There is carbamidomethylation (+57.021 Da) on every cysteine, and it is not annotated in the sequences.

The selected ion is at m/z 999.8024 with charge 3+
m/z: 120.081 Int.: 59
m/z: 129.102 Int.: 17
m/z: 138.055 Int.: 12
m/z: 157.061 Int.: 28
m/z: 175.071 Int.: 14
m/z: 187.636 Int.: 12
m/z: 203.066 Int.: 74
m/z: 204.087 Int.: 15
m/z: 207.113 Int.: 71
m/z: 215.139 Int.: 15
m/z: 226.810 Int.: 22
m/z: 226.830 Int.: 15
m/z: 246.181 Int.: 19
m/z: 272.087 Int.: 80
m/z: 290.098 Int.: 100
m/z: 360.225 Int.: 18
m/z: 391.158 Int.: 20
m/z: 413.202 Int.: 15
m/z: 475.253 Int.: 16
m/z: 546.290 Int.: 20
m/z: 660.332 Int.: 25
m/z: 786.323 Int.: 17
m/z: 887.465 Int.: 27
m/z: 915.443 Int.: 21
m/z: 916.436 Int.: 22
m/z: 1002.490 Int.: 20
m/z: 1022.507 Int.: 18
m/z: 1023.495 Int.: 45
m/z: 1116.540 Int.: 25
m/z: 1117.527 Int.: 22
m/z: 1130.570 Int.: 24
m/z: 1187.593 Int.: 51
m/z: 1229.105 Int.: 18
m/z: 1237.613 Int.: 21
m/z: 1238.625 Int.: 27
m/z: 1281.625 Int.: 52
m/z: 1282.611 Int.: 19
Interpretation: SDSFSTDTLTINENKDLNDNLNADNVK
Estimated probability: 99%
Molecular formula: C123H197N35O52
Mass error: +0.2 ppm
Matched intensity: 55%
Bonds covered: 13 of 26
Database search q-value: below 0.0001
Protein match: SAP domain-containing protein (LOC101245055, A0A3Q7G7U1)
Residues: 345-371
Observed mass: 2996.385 Da
Annotation: {"imm. F": 120.081, "y(1)-H2O+": 129.102, "a(2)+": 175.071, "b(2)+": 203.066, "TL internal": 215.139, "y(2)+": 246.181, "b(3)-H2O+": 272.087, "b(3)+": 290.098, "y(3)+": 360.225, "y(4)+": 475.253, "y(5)+": 546.290, "y(6)+": 660.332, "y(8)+": 887.465, "y(16)++": 915.443, "y(9)+": 1002.490, "y(18)++": 1022.507, "y(10)+": 1116.540, "y(22)-NH3++": 1229.105, "y(22)++": 1237.613}

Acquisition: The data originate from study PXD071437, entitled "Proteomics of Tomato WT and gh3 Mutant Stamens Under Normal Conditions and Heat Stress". Sample origin: Solanum lycopersicum. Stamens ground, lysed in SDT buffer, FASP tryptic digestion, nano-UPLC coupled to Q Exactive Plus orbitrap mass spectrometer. Sample details: strain: Micro-Tom; material: stamens from 10 mm floral buds. Proteins were digested with trypsin.